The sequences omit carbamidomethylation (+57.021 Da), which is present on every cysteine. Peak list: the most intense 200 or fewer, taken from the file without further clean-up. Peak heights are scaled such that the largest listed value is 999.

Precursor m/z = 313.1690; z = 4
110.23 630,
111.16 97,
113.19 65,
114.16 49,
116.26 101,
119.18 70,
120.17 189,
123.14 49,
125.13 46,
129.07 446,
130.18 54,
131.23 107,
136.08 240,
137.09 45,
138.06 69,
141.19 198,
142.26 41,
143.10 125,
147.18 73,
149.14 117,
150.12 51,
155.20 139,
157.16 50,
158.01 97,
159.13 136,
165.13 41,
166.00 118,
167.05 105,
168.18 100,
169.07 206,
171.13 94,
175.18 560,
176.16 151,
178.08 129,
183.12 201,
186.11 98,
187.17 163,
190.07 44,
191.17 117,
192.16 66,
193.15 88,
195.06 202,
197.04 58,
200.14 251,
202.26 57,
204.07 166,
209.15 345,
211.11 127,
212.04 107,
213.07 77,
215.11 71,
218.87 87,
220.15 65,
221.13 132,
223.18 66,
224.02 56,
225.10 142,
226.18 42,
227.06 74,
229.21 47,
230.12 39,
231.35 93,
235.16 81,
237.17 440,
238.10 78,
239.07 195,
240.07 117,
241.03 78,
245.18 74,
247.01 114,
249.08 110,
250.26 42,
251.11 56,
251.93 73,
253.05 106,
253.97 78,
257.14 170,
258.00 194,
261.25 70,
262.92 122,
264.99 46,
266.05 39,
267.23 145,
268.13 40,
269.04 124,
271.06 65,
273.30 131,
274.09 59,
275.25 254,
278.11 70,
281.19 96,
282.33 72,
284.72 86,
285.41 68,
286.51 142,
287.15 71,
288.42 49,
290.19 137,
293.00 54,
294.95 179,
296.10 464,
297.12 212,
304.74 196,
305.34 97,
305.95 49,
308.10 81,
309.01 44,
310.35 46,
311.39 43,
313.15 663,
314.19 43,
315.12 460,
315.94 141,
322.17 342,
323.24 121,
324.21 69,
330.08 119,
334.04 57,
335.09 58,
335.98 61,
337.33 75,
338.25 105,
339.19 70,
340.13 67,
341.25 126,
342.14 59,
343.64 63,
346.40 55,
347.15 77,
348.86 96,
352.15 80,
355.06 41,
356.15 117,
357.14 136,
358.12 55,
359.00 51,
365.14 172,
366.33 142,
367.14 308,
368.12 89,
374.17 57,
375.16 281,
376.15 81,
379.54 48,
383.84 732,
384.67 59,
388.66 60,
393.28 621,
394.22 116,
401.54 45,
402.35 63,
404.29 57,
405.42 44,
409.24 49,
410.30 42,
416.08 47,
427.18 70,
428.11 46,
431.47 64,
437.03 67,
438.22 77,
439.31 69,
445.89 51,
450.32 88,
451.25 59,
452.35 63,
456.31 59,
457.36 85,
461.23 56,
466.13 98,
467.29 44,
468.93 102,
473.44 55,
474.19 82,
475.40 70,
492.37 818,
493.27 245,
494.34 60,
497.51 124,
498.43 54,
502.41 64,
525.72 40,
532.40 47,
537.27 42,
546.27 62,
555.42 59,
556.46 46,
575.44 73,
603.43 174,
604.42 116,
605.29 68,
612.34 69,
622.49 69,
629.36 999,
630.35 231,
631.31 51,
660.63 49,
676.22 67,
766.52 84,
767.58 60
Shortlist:
- QGAGAVHHVAFR [0.99]
Modifications: none | Elemental formula: C55H84N20O14 | Calculated mass: 1248.6476 Da | Mass error: -0.6 ppm | Cleavages seen: 9 of 11 | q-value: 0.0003 | Observed mass: 1248.647 Da
Peak assignments: 110.23 Imm-H, 120.17 Imm-F, 169.07 b2-NH3, 175.18 y1, 186.11 b2, 257.14 b3, 322.17 y2, 383.84 y6^2, 393.28 y3, 394.22 y3 M+1, 468.93 y8^2, 492.37 y4, 493.27 y4 M+1, 497.51 y9^2, 629.36 y5, 630.35 y5 M+1, 766.52 y6

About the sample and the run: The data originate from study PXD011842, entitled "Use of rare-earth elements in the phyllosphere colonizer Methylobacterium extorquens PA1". The sample analysed here came from Methylorubrum extorquens PA1. The sample: strain: PA1; material: bacterial cells. Digestion protease: trypsin. Spectra from Orbitrap Fusion, fragmentation method HCD. Expect fragment mass errors of up to 0.5 m/z.